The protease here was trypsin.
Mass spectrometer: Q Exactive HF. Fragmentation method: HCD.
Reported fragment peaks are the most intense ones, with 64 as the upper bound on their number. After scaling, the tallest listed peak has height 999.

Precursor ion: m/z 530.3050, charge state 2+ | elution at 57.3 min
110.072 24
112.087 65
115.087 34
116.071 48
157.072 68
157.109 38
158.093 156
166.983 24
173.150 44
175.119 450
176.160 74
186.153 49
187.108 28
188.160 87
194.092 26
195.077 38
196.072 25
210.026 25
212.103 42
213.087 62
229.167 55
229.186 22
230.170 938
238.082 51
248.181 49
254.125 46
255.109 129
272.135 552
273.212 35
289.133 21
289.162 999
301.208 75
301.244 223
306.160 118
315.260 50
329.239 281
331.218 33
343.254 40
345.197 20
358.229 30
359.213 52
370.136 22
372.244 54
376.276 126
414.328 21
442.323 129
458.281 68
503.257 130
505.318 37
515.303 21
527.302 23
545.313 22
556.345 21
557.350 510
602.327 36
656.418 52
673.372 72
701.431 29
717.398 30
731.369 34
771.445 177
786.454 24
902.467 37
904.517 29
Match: [TMT6plex]-VLDVDNR
How sure: 98%
Alternatives: none close
Molecular formula: C42[13C]4H79N12[15N]O15
Calculated mass: 1058.5923 Da
Error: +3.0 ppm
Share of listed intensity explained: 69%
Cleavages seen: 6 of 6
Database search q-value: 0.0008
Precursor neutral mass: 1058.595 Da
Stretches of unproven order: none
Identified fragments: 289.162 (y2), 230.170 (tag ion), 272.135 (y2-NH3), 557.350 (b3), 175.119 (y1), 329.239 (b1), 301.244 (a1), 771.445 (b5), 158.093 (y1-NH3), 503.257 (y4), 442.323 (b2), 112.087 (immonium R-NH3), 656.418 (b4), 157.109 (y1-H2O), 731.369 (y6), 414.328 (a2)